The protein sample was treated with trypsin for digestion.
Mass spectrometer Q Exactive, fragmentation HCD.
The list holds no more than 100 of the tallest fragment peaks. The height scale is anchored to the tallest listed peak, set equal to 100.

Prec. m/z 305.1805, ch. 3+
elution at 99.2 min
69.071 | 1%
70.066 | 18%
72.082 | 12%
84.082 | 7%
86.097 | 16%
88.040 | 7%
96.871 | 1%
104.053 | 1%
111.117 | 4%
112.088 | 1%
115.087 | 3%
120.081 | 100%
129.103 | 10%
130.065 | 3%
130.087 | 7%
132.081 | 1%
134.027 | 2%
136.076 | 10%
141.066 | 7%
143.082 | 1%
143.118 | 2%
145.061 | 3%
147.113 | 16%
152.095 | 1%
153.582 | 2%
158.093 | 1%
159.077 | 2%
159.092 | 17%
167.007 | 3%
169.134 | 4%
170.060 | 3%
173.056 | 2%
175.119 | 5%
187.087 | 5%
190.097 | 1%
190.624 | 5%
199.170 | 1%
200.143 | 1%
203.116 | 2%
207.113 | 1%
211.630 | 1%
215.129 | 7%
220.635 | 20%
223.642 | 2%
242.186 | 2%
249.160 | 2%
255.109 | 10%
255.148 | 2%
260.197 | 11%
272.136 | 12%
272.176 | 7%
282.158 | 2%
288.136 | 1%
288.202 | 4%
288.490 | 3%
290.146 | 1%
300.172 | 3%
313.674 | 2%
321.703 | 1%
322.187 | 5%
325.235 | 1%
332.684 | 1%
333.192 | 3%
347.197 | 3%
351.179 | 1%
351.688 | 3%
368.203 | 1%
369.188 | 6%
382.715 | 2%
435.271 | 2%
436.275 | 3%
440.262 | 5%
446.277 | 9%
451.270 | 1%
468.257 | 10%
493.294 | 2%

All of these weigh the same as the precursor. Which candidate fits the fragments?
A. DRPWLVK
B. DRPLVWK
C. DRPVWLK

The answer is C. The matched b and y ions number 4 for A, 5 for B and 8 for C.

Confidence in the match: high
Matched peaks: 70.066 (P immonium), 72.082 (V immonium), 84.082 (K-NH3 immonium), 86.097 (L/I immonium), 88.040 (a1), 112.088 (R-NH3 immonium), 129.103 (y1-H2O), 130.087 (y1-NH3), 147.113 (y1), 159.092 (W immonium), 215.129 (y3-NH3²⁺), 223.642 (y3²⁺), 242.186 (y2-H2O), 255.109 (b2-NH3), 260.197 (y2), 272.136 (b2), 321.703 (y5²⁺), 351.179 (b3-H2O), 369.188 (b3), 440.262 (a4), 446.277 (y3), 468.257 (b4)